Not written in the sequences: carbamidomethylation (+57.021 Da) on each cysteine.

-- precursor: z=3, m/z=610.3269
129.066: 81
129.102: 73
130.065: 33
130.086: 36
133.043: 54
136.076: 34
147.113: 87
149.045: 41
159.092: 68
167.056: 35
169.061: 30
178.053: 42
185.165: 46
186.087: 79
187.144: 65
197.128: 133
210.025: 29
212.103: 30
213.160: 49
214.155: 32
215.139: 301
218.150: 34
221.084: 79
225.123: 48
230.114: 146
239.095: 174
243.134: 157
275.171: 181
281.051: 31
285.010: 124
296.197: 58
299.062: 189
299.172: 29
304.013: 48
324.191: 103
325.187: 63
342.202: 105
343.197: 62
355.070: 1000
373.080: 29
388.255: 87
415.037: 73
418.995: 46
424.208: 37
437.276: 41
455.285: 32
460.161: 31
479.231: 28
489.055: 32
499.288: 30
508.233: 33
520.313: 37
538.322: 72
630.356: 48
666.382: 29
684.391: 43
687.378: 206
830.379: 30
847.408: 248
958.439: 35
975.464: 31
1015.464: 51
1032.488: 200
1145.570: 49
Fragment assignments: internal GA 129.066, y1-H2O 129.102, y1-NH3 130.086, imm(C(cam)) 133.043, y1 147.113, internal IV-CO 185.165, internal GQ 186.087, internal TQ-H2O 212.103, internal IV 213.160, a2 215.139, y2 218.150, b2-H2O 225.123, internal TQ 230.114, b2 243.134, y3 275.171, internal QIG 299.172, b3-H2O 324.191, internal LTQ-H2O 325.187, b3 342.202, internal LTQ 343.197, y4 388.255, y8(2+) 424.208, b4-H2O 437.276, b4 455.285, internal QCGN 460.161, y5-NH3 499.288, y10-NH3(2+) 508.233, b5-H2O 538.322, y6 630.356, b6-H2O 666.382, b6 684.391, y7 687.378, y8-NH3 830.379, y8 847.408, y9-NH3 958.439, y9 975.464, y10-NH3 1015.464, y10 1032.488, y11 1145.570
Leading candidate: EIVLTQIGQCGNQIGAK
Reliability: 0.99
Modified residues: only the fixed ones
Elemental formula: C77H133N23O26S
Mass error: +4.1 ppm
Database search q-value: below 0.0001
Taxon: Homo sapiens
Neutral mass: 1827.959 Da

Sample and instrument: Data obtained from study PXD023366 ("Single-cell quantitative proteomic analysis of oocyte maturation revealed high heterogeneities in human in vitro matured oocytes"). Taxonomy: Homo sapiens. Recorded for this sample: material: oocyte (single cell); time: metaphase II; treatment: in vitro maturation. Digestion: trypsin. Which instrument and fragmentation? Q Exactive HF and HCD.